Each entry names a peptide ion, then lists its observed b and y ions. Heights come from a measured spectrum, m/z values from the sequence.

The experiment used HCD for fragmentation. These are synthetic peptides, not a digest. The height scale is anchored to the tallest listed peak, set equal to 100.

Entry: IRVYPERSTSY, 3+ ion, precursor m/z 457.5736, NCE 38
1102.600 = 1 b9 / 839.389 = 14 y7 / 758.420 = 20 b6 / 742.337 = 8 y6
629.377 = 1 b5 / 613.294 = 14 y5 / 595.320 = 14 b10²⁺ / 551.804 = 17 b9²⁺
532.324 = 59 b4 / 501.280 = 13 b8²⁺ / 457.764 = 36 b7²⁺ / 420.198 = 1 y7²⁺
379.713 = 2 b6²⁺ / 369.261 = 29 b3 / 315.192 = 4 b5²⁺ / 270.192 = 43 b2
269.113 = 16 y2 / 266.666 = 1 b4²⁺ / 182.081 = 100 y1

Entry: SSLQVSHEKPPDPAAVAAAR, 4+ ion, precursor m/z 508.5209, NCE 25
822.423 = 12 b16²⁺ / 808.431 = 6 y16²⁺ / 772.889 = 98 b15²⁺ / 737.370 = 28 b14²⁺
726.426 = 29 y8 / 653.325 = 21 b12²⁺ / 648.681 = 33 y19³⁺ / 619.671 = 87 y18³⁺
581.976 = 19 y17³⁺ / 558.336 = 45 y6 / 518.283 = 10 y11²⁺ / 515.595 = 13 b15³⁺
491.916 = 12 b14³⁺ / 487.299 = 37 y5 / 468.237 = 14 b13³⁺ / 416.214 = 7 b4
388.230 = 100 y4 / 363.716 = 22 y8²⁺ / 317.193 = 34 y3 / 244.153 = 17 y5²⁺
175.119 = 7 y1 / 175.071 = 24 b2

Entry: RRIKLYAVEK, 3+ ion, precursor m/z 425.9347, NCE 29
901.573 = 1 b7 / 722.408 = 1 y6 / 609.324 = 1 y5 / 565.346 = 100 b9²⁺
500.824 = 71 b8²⁺ / 451.290 = 35 b7²⁺ / 446.261 = 1 y4 / 415.772 = 4 b6²⁺
375.224 = 1 y3 / 334.240 = 1 b5²⁺ / 277.698 = 1 b4²⁺ / 276.155 = 7 y2
157.108 = 1 b2²⁺ / 147.113 = 37 y1